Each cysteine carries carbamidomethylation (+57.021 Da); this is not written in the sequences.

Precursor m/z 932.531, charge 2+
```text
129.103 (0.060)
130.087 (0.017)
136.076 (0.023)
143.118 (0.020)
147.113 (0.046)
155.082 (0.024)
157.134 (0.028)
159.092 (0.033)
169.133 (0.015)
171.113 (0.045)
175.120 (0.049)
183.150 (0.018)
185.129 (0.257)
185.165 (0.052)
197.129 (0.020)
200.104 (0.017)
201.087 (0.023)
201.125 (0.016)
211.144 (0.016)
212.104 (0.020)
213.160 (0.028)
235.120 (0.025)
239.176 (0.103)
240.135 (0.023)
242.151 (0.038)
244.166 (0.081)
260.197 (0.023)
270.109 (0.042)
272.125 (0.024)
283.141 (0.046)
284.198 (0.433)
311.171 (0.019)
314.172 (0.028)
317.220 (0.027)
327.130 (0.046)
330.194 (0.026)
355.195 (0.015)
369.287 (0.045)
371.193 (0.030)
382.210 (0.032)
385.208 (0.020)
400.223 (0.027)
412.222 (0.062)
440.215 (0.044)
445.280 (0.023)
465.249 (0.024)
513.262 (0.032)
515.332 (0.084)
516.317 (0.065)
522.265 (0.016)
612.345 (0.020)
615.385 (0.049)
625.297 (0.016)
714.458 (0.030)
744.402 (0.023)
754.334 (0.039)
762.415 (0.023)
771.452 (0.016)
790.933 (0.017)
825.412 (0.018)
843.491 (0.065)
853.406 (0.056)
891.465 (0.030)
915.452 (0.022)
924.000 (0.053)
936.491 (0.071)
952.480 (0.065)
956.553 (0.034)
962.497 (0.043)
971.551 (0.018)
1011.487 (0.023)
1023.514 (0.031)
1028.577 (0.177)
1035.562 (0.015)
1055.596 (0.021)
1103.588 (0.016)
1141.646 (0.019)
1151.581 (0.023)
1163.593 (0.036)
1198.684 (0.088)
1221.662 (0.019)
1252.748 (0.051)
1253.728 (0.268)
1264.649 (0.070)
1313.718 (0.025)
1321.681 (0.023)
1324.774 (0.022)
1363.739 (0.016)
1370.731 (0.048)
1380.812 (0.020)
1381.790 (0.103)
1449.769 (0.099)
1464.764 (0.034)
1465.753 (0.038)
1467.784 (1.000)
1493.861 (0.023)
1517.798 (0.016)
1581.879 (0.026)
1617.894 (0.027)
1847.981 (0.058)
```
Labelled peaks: y1 = 147.11; y2 = 260.20; y3 = 317.22; y4 = 445.28; y5 = 516.32; y6 = 615.39; y7 = 714.46; y8 = 843.49; y9 = 971.55; y10 = 1028.58; y12 = 1198.68; y13 = 1313.72; y14 = 1370.73; y15 = 1467.78; y16^2 = 790.93; b2 = 185.13; b3 = 284.20; y1-18 = 129.10; y1-17 = 130.09; y15-18 = 1449.77; a2 = 157.13; internal AV-28 = 143.12; internal PG = 155.08; internal AV = 171.11; internal IP-28 = 183.15; internal VI-28 = 185.17; internal AQ = 200.10; internal IP = 211.14; internal VI = 213.16; internal PGD = 270.11; internal PGDG = 327.13; internal PGDGI = 440.22
Putative peptide: LAVIPGDGIGQEVVAQGLK
Certainty: high
Modified residues: none | Matched intensity: 54% | Backbone bonds with an ion: 16 of 18 | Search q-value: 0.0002 | Source protein: 3-isopropylmalate dehydrogenase (leuB, A0ABY3Z2S9) | Location: 7-25 | Residues the ladder does not order: L1-A2, G8-I9

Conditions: Source species: Streptomyces rimosus subsp. rimosus. Recorded for this sample: material: cells. Digestion enzyme: trypsin. The measurements were made on Q Exactive HF. Fragment m/z values are singly charged equivalents where a charge could be assigned, and as recorded otherwise.